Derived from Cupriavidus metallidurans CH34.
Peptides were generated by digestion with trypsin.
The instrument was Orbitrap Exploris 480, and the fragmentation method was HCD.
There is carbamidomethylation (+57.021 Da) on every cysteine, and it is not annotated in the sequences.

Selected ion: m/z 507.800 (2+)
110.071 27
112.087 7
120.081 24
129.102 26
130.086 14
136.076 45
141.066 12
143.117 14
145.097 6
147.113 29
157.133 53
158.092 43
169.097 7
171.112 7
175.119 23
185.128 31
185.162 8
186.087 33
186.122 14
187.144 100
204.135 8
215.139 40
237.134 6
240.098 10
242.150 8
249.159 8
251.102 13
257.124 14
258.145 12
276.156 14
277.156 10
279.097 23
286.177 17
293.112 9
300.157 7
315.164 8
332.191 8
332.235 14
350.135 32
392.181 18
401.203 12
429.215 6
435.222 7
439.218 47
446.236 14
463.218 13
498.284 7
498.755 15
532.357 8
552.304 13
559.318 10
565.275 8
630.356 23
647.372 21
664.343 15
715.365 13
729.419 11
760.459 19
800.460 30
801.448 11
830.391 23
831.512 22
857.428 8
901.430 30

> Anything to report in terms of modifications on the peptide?
No, none.

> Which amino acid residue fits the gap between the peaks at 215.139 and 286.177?
The spacing comes out at 71.038. That corresponds to alanine (A), residue mass 71.037.

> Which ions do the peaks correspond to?
* 147.113 = y1
* 204.135 = y2
* 332.191 = y3
* 446.236 = y4
* 559.318 = y5
* 630.356 = y6
* 729.419 = y7
* 800.460 = y8
* 215.139 = b2
* 286.177 = b3
* 129.102 = y1-H2O
* 130.086 = y1-NH3
* 186.122 = y2-H2O
* 315.164 = y3-NH3
* 187.144 = a2
* 242.150 = int. AVA

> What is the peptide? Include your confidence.
TLAVALNQGK (confident, 99%)
Probably mixed in: IADYIYEK, 2+, precursor 507.76. Ions: b2 185.128, y2 276.156, b3 300.157, y3 439.218, b4 463.218, y4 552.304, y5 715.365, y6 830.391, y7 901.430